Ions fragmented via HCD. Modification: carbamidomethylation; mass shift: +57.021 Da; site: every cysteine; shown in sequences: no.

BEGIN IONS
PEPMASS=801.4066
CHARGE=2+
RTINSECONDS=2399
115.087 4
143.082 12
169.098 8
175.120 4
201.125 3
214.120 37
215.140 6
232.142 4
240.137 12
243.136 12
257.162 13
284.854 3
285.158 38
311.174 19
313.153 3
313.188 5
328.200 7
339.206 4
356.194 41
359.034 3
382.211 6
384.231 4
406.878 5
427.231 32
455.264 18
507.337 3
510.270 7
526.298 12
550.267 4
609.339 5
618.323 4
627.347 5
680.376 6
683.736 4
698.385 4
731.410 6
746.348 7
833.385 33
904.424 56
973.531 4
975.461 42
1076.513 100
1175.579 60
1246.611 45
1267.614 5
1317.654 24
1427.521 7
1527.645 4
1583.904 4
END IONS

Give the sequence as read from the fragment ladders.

The precursor at m/z 801.4066, charge 2+, has a neutral mass of 1600.799 Da.

The y ions, taken from the C-terminus, build up from water plus a proton (19.018):
y1 175.120: +156.102 = R
y2 232.142: +57.022 = G
y? 746.348: +514.206 = residues left unassigned
y? 833.385: +87.037 = S
y? 904.424: +71.039 = A
y? 975.461: +71.037 = A
y? 1076.513: +101.052 = T
y? 1175.579: +99.066 = V
y? 1246.611: +71.032 = A
y? 1317.654: +71.043 = A
Mass difference, last y ion to MH+: 284.15 = a mass that would fit Q + R

b series, N-terminal residue first, counted from a proton (1.007):
b2 143.082: +142.075 = perhaps A + A
b3 214.120: +71.038 = A
b4 285.158: +71.038 = A
b5 356.194: +71.036 = A
b6 427.231: +71.037 = A
b7 526.298: +99.067 = V
b8 627.347: +101.049 = T
b9 698.385: +71.038 = A

Combined: {142.075}AAAAVTAAS{514.206}GR. These steps give only the mass of each gap.

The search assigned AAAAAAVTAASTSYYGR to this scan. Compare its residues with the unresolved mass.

- AA: calculated 142.074, observed 142.075
- TSYY: calculated 514.206, observed 514.206
Total: 1600.785 Da calculated, 1600.799 Da from the precursor.

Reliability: 0.99
Ions assigned: [(115.087, "a2"), (143.082, "b2"), (175.120, "y1"), (201.125, "internal-VT"), (214.120, "b3"), (232.142, "y2"), (257.162, "a4"), (285.158, "b4"), (313.188, "internal-AAAV"), (328.200, "a5"), (356.194, "b5"), (427.231, "b6"), (526.298, "b7"), (609.339, "b8-H2O"), (627.347, "b8"), (680.376, "b9-H2O"), (698.385, "b9"), (746.348, "y6"), (833.385, "y7"), (904.424, "y8"), (975.461, "y9"), (1076.513, "y10"), (1175.579, "y11"), (1246.611, "y12"), (1317.654, "y13")]